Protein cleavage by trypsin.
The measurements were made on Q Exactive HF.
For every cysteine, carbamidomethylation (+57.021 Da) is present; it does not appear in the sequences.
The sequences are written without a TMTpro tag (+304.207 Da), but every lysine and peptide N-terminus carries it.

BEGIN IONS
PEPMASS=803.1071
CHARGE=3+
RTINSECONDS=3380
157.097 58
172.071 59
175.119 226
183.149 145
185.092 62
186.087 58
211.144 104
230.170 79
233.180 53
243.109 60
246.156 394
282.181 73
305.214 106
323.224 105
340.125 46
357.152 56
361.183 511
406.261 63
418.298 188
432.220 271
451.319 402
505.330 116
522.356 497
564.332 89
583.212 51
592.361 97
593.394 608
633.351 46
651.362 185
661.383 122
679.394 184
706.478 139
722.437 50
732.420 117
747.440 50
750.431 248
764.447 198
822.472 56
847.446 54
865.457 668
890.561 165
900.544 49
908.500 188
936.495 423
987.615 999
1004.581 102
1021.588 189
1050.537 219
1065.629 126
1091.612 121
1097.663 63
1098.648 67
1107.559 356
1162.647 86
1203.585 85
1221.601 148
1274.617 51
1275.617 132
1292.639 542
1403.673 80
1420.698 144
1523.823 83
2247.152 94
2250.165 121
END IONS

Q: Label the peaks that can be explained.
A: {"y_1": 451.319, "y_2": 522.356, "y_3": 593.394, "y_4": 706.478, "y_6": 890.561, "y_7": 987.615, "b_1": 418.298, "b_2": 505.330, "b_3": 592.361, "b_4": 679.394, "b_5": 750.431, "b_6": 865.457, "b_7": 936.495, "b_8": 1050.537, "b_9": 1107.559, "b_10": 1221.601, "b_11": 1292.639, "b_12": 1420.698, "y_8-H2O": 1097.663, "y_8-NH3": 1098.648, "b_4-H2O": 661.383, "b_5-H2O": 732.420, "b_6-H2O": 847.446, "b_10-H2O": 1203.585, "b_11-H2O": 1274.617, "b_11-NH3": 1275.617, "b_12-NH3": 1403.673, "a_5": 722.437, "a_7": 908.500, "PS-CO internal": 157.097, "NG internal": 172.071, "PL-CO internal": 183.149, "PS internal": 185.092, "AN internal": 186.087, "PL internal": 211.144, "ANG internal": 243.109, "PLA internal": 282.181, "ANGN internal": 357.152, "tag ion": 305.214}

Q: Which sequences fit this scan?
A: {"LSSSADANGNAQPSPLAAK": 0.99}

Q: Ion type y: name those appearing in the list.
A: y1, y2, y3, y4, y6 and y7.

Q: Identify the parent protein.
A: RCG57450 (rCG_57450, A6JH59), residues 74 to 92 (not unique: other genes encoding it, 1).

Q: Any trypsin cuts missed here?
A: No site was missed.

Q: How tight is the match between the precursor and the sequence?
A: Expected m/z 803.1073; deviation -0.2 ppm.